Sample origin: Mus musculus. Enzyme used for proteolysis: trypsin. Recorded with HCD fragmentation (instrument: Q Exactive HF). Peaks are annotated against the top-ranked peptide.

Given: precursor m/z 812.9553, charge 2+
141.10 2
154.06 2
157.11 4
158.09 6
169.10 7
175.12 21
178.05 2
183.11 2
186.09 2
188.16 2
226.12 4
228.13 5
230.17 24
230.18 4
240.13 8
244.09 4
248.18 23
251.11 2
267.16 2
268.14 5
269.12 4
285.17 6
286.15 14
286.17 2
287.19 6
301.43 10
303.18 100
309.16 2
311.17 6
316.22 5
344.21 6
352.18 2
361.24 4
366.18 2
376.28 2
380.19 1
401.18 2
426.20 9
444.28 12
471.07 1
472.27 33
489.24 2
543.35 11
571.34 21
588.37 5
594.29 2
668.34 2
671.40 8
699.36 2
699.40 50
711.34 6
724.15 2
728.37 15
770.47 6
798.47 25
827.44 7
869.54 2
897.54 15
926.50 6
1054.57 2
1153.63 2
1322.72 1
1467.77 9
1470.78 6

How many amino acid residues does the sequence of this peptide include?
A total of 14 residues.

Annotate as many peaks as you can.
y1 at 175.12 | y2 at 303.18 | y4 at 489.24 | y7 at 728.37 | y8 at 827.44 | y9 at 926.50 | y10 at 1054.57 | y11 at 1153.63 | b1 at 287.19 | b2 at 344.21 | b3 at 472.27 | b4 at 571.34 | b5 at 699.40 | b6 at 798.47 | b7 at 897.54 | b12 at 1322.72 | y1-18 at 157.11 | y1-17 at 158.09 | y2-18 at 285.17 | y2-17 at 286.15 | y3-17 at 401.18 | y7-17 at 711.34 | a2 at 316.22 | a3 at 444.28 | a4 at 543.35 | a5 at 671.40 | a6 at 770.47 | a7 at 869.54 | internal PA-28 at 141.10 | internal PA at 169.10 | internal GQ at 186.09 | internal QV at 228.13 | internal PAA at 240.13 | internal DQ at 244.09 | internal PAAA at 311.17 | internal PAAAD at 426.20 | intact tag at 230.17

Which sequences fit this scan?
[TMT6plex]-GGQVQVVPAAADQR (0.99)

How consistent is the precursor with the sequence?
The calculated m/z comes out at 812.9521, for an error of +4.0 ppm.

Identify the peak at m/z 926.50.
The peak at m/z 926.50 is the ion y9, which here means the last 9 residues (VVPAAADQR), charge 1+.

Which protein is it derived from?
Tenascin XB (Tnxb, A0A5F8MPH8), residues 3509 to 3522; number of other genes with the same peptide: 1.